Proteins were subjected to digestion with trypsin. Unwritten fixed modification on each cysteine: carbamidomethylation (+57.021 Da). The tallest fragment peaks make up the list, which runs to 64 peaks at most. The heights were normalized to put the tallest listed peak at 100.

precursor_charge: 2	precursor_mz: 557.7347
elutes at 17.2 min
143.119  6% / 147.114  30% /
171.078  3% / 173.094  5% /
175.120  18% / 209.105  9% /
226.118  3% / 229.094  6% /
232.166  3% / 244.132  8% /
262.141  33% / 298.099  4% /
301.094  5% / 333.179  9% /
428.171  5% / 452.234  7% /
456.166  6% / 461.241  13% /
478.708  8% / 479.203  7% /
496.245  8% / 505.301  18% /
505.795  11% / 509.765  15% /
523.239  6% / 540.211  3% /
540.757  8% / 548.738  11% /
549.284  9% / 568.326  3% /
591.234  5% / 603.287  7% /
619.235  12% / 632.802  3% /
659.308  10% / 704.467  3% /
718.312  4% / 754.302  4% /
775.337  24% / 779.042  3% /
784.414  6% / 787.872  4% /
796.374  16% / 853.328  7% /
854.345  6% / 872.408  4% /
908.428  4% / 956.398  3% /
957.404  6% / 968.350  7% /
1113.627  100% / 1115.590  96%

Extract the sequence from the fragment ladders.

Precursor m/z = 557.7347, charge = 2+, neutral mass = 1113.455 Da.

Stepping through the y ions from the C-terminus, beginning from water plus a proton (19.018):
y1 147.114: +128.096 = K
y2 262.141: +115.027 = a mass that would fit D
y3 333.179: +71.038 = A
y4 496.245: +163.066 = Y
y5 659.308: +163.063 = Y
y6 796.374: +137.066 = H
y7 956.398: +160.024 = C(+57.02)
From the last y ion to the intact peptide (MH+): 158.06 = maybe A + S, or G + T; order not shown

Reading from the N-terminal end, the b series starts at a proton (1.007):
b ion 456.166: +455.159 = a stretch that the mass alone does not identify
b ion 619.235: +163.069 = Y
b ion 853.328: +234.093 = maybe A + Y, or F + S, or H + P; order not shown
b ion 968.350: +115.022 = a mass that would fit D
Taking water and the last b ion from MH+ leaves 128.10 = K

These steps get as far as (158.06 Da)CHYYA(115.022 Da)K, leaving the gaps open.

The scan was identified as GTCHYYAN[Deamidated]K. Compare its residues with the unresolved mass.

GT weighs 158.069, for the gap of 158.06.
N[Deamidated] weighs 115.027, for the gap of 115.022.
The whole peptide comes to 1113.455 Da, against 1113.455 measured.

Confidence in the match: 99%
Labelled peaks: 262.141 -> y2, 147.114 -> y1, 796.374 -> y6, 619.235 -> b5, 548.738 -> prec-H2O++, 659.308 -> y5, 333.179 -> y3, 244.132 -> y2-H2O, 496.245 -> y4, 478.708 -> y7++, 853.328 -> b7, 968.350 -> b8, 456.166 -> b4, 301.094 -> b3-H2O, 591.234 -> a5, 428.171 -> a4, 956.398 -> y7